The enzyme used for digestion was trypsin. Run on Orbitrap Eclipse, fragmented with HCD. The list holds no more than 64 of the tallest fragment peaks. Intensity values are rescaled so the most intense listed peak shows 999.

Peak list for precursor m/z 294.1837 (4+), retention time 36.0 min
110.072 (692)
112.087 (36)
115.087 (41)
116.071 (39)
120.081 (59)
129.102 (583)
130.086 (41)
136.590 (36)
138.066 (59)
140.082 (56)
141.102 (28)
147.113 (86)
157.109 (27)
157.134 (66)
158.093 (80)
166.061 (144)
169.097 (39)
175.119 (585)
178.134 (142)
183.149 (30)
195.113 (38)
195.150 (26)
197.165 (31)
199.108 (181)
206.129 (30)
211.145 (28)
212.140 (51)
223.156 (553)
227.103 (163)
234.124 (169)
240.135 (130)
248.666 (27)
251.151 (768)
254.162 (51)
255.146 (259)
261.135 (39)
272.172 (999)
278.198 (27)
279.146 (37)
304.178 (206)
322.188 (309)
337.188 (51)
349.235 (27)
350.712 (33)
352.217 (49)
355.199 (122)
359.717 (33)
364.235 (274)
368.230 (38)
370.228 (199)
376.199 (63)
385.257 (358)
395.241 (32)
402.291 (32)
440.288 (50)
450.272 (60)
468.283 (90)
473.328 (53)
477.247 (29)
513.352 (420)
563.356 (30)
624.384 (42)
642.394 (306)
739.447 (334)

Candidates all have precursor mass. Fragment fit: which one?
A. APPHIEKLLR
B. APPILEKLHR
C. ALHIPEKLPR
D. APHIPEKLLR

C, sequence ALHIPEKLPR. Matched b and y ion counts: 3 for A, 3 for B, 10 for C and 3 for D.

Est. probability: 0.99
Peak assignments:
110.072 immonium H
112.087 immonium R-NH3
136.590 y2^2
157.109 y1-H2O
157.134 a2
158.093 y1-NH3
175.119 y1
183.149 int IP-CO
199.108 int PE-CO
211.145 int IP
223.156 int LH-CO
227.103 int PE
248.666 y4-NH3^2
251.151 int LH
254.162 y2-H2O
255.146 y2-NH3
272.172 y2
304.178 b3-H2O
322.188 b3
337.188 int PEK-H2O
355.199 int PEK
364.235 int LHI
368.230 y9^3
370.228 y6^2
385.257 y3
468.283 int IPEK
477.247 int HIPE
513.352 y4
624.384 y5-H2O
642.394 y5
739.447 y6